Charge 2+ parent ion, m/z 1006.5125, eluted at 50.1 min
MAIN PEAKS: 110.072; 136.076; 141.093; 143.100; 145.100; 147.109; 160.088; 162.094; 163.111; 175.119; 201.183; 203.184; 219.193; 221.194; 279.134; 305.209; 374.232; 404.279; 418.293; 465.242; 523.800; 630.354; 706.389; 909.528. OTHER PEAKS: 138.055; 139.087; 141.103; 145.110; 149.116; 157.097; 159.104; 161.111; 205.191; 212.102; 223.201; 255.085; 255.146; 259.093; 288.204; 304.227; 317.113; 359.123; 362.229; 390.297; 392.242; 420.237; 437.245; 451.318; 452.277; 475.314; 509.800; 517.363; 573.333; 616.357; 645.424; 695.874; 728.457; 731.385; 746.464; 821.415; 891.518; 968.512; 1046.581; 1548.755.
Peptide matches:
1. [iTRAQ8plex]-IVQTYHVNMAGTNPY (prob. 99%)
Modifications: an iTRAQ 8-plex tag on the N-terminus; Calculated mass: 2011.0140 Da; Precursor error: -1.8 ppm; Explained intensity: 33%; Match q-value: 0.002; Source protein: Alpha-actinin-1 (ACTN1, P12814); Residues whose order the peaks leave open: G11-N13, P14-Y15
Ion assignments: 279.134 = y2 +PY | 418.293 = b1 +[iTRAQ8plex]-I | 517.363 = b2 +V | 645.424 = b3 +Q | 746.464 = b4 +T | 909.528 = b5 +Y | 1046.581 = b6 +H | 573.333 = b7^2 +V | 630.354 = b8^2 +N | 695.874 = b9^2 +M | 731.385 = b10^2 +A | 728.457 = b4-H2O | 891.518 = b5-H2O | 390.297 = a1 | 110.072 = immonium H | 136.076 = immonium Y | 305.209 = tag ion

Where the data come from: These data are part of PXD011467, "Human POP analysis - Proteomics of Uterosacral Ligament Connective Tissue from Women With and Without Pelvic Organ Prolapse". Organism(s): Homo sapiens. The sample: material: uterosacral ligament connective tissue. Protease used: trypsin. For these measurements the instrument was Q Exactive.